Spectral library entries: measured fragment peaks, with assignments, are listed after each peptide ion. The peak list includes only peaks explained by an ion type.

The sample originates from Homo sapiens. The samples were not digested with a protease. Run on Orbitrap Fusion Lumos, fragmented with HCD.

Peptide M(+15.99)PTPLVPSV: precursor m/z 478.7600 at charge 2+
(118.09; 152) y1
(181.10; 79) b2-CH4SO
(187.11; 74) y2-H2O
(205.12; 184) y2
(245.10; 330) b2
(284.16; 155) y3-H2O
(302.17; 999) y3
(310.21; 112) internal PLV
(312.19; 83) internal TPL
(328.13; 49) b3-H2O
(346.14; 238) b3
(409.24; 62) internal PTPL
(411.26; 52) internal TPLV
(528.29; 58) a5
(556.28; 395) b5
(591.35; 297) b6-CH4SO
(627.35; 127) a6
(637.34; 151) b6-H2O
(655.35; 670) b6
(839.43; 54) b8
Confidence in the match: almost certain

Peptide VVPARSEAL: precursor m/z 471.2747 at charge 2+
(132.10; 90) y1
(171.15; 398) a2
(199.14; 125) b2
(203.14; 24) y2
(325.20; 13) internal PAR
(363.20; 35) y7-H2O^2
(372.21; 562) y7^2
(412.23; 14) internal PARS
(541.27; 102) internal PARSE
(575.31; 25) y5
(612.31; 199) internal PARSEA
(646.35; 89) y6
(725.39; 14) y7-H2O
(726.38; 16) y7-NH3
(743.40; 999) y7
Confidence in the match: almost certain

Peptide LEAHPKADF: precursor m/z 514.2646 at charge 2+
(110.07; 360) imm(H)
(120.08; 161) imm(F)
(159.08; 43) internal AD-CO
(166.09; 178) y1
(181.11; 83) internal AH-CO
(187.07; 46) internal AD
(209.10; 152) internal AH
(215.14; 394) a2
(226.16; 188) internal PK
(243.13; 392) b2
(263.10; 28) y2-H2O
(281.11; 91) y2
(297.19; 52) internal PKA
(314.17; 42) b3
(338.14; 52) internal EAH
(357.68; 116) y6^2
(393.20; 164) y7^2
(412.22; 155) internal PKAD
(423.24; 175) a4
(431.72; 142) b8^2
(451.23; 181) b4
(457.73; 133) y8^2
(480.25; 100) y4
(505.26; 46) parent-H2O^2
(559.28; 39) y5-H2O
(577.30; 999) y5
(676.38; 29) b6
(696.35; 103) y6-H2O
(714.36; 135) y6
(729.40; 62) b7-H2O
(747.41; 36) b7
(785.39; 263) y7
(862.44; 110) b8
(914.44; 144) y8
Confidence in the match: almost certain

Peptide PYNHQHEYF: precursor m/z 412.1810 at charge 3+
(110.07; 290) imm(H)
(120.08; 962) imm(F)
(136.08; 999) imm(Y)
(166.09; 399) y1
(233.13; 222) a2
(248.10; 79) b4-NH3^2
(249.10; 120) internal HE-H2O
(252.11; 53) internal NH
(261.12; 94) b2
(266.12; 85) internal HQ
(267.11; 34) internal HE
(329.15; 46) y2
(380.17; 128) b6-H2O^2
(380.66; 63) b6-NH3^2
(389.17; 380) b6^2
(445.18; 60) b7-NH3^2
(453.70; 270) b7^2
(484.23; 40) a4
(495.20; 65) b4-NH3
(512.23; 68) b4
(517.23; 38) internal NHQH
(535.23; 31) b8^2
(543.23; 39) internal YNHQ
(623.26; 46) b5-NH3
(640.28; 120) b5
(760.32; 42) b6-NH3
(777.34; 102) b6
(906.38; 56) b7
Confidence in the match: almost certain

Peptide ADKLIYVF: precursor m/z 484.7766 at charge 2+
(120.08; 606) imm(F)
(136.08; 198) imm(Y)
(159.08; 19) a2
(166.09; 999) y1
(187.07; 21) b2
(199.18; 22) internal LI-CO
(227.18; 43) internal LI
(235.14; 184) internal YV-CO
(244.13; 24) internal DK
(247.14; 28) y2-H2O
(249.16; 20) internal IY-CO
(263.14; 110) internal YV
(265.15; 150) y2
(277.15; 41) internal IY
(297.16; 50) b3-H2O
(315.17; 84) b3
(355.27; 23) internal KLI
(357.21; 24) internal DKL
(376.22; 22) internal IYV
(390.24; 74) internal LIY
(400.26; 30) a4
(410.24; 145) b4-H2O
(428.25; 239) b4
(470.30; 18) internal DKLI
(489.31; 25) internal LIYV
(513.34; 70) a5
(518.33; 75) internal KLIY
(523.32; 32) b5-H2O
(541.33; 295) b5
(676.40; 150) a6
(686.39; 51) b6-H2O
(704.40; 572) b6
(775.47; 51) a7
(782.48; 20) y6
(785.46; 30) b7-H2O
(803.47; 155) b7
Confidence in the match: almost certain